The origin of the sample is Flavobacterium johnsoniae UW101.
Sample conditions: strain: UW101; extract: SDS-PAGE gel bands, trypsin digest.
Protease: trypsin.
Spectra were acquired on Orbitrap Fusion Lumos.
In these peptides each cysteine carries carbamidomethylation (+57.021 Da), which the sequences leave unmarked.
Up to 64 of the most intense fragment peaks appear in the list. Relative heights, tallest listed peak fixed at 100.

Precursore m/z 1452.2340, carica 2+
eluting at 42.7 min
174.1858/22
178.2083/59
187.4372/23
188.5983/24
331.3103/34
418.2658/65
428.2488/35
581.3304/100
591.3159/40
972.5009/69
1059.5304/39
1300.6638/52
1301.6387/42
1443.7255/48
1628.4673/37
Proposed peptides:
1. YLTNVLMHSLQNYTNTSTIQYGLTK: 90%
Mods: none | Theoretical neutral mass: 2902.4535 Da | Precursor error: -0.0 ppm | Protein: RagB/SusD domain protein (Fjoh_4815, A5FAF6) | Location: 284-308 | Species: Flavobacterium johnsoniae | Observed mass: 2902.453 Da
Annotation: 418.2658 y4, 428.2488 int(LTNV), 581.3304 y5, 591.3159 b5, 972.5009 b8, 1059.5304 b9, 1300.6638 b11, 1443.7255 precursor-NH3^2+